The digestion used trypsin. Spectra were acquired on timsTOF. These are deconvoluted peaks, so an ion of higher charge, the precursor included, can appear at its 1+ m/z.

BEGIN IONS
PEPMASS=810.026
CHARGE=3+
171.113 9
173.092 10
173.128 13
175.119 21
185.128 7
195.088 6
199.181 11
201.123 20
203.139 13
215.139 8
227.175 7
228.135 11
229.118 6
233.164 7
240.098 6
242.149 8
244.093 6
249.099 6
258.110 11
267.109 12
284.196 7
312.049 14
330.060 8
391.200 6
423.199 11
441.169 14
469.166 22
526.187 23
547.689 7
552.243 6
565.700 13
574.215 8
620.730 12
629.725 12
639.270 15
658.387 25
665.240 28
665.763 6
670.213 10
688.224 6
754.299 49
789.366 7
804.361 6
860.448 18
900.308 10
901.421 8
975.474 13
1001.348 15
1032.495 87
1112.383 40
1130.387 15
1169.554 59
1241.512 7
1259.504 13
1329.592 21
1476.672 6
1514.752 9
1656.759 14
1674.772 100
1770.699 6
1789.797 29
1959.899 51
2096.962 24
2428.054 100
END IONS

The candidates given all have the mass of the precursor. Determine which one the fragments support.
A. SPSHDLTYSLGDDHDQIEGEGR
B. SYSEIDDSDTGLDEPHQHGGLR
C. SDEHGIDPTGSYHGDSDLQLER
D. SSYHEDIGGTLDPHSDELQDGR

C - SDEHGIDPTGSYHGDSDLQLER.

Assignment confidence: confident
Explained peaks: GI internal = 171.11 | y1 = 175.12 | HG internal = 195.09 | ID-CO internal = 201.12 | ID internal = 229.12 | LQ internal = 242.15 | EH-H2O internal = 249.10 | EH internal = 267.11 | HGID internal = 423.20 | a4 = 441.17 | b4 = 469.17 | b5 = 526.19 | b6 = 639.27 | y5 = 658.39 | b7 = 754.30 | y14(2+) = 789.37 | p-NH3(3+) = 804.36 | y7 = 860.45 | y8 = 975.47 | y9 = 1032.50 | y10 = 1169.55 | b12-H2O = 1241.51 | b12 = 1259.50 | y13 = 1476.67 | y15-H2O = 1656.76 | y15 = 1674.77 | b17 = 1770.70 | y16 = 1789.80 | y18 = 1959.90 | y19 = 2096.96 | p = 2428.05